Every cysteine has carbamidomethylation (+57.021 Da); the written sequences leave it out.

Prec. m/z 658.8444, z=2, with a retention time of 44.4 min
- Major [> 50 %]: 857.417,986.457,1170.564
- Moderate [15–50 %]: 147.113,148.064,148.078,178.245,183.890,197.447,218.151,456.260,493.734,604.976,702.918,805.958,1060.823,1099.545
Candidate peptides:
- RALDSAQDELAK (prob. 90%)
Mods: none
Chemical formula: C54H93N17O21
Precursor mass error: +0.8 ppm
Intensity explained: 51%
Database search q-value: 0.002
Organism: Caenorhabditis elegans
Observed mass: 1315.674 Da
Stretches of unproven order: R1-D4, S5-D8
Fragment annotation: y1 = 147.113, y2 = 218.151, b4 = 456.260, b9^2+ = 493.734, b8 = 857.417, b9 = 986.457, b10 = 1099.545

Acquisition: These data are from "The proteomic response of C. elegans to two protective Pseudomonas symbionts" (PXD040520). Sample origin: Caenorhabditis elegans. Experimental condition: material: whole body; genotype: wild type; treatment: Escherichia coli OP50 (control); time: 12 h post L4 (young adult); medium: peptone-free medium plates. The protease here was trypsin. MS instrument: Orbitrap Fusion Lumos | fragmentation: HCD.